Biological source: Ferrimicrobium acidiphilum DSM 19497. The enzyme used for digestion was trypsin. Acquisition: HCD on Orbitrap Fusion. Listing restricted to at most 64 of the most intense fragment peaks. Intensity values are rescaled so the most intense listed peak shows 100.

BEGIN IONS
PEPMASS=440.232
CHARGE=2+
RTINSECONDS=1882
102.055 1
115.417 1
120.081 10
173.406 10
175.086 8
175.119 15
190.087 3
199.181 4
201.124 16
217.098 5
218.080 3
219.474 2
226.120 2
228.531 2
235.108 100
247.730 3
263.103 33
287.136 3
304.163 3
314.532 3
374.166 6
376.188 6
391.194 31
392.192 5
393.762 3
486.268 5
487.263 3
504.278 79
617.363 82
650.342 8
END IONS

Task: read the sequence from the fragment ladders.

Converting the precursor at m/z 440.232 (2+) to neutral mass gives 878.449 Da.

In the y series, reading runs from the C-terminus and begins at water plus a proton (19.018):
y1 175.119: +156.101 = R
y2 304.163: +129.044 = E
y3 391.194: +87.031 = S
y4 504.278: +113.084 = L/I
y5 617.363: +113.085 = L/I
Subtracting the last y ion from MH+: 262.09 = a gap (could be D + F, or M + M, in either order)

Series: b; read from: N-terminus; start: a proton (1.007):
b2 263.103: +262.096 = a gap (could be D + F, or M + M, in either order)
b3 376.188: +113.085 = L/I

Result: [262.096 Da]LLSER, incomplete where a mass is shown. I and L are not distinguished.

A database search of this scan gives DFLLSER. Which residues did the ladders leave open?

Gap 262.096 -> DF (262.095)
Total: 878.450 Da calculated, 878.449 Da from the precursor.

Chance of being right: 99%
What each peak is:
- imm. E, 102.055
- imm. F, 120.081
- y1, 175.119
- int. LS, 201.124
- a2, 235.108
- b2, 263.103
- y2-NH3, 287.136
- y2, 304.163
- y3-NH3, 374.166
- b3, 376.188
- y3, 391.194
- y4-H2O, 486.268
- y4, 504.278
- y5, 617.363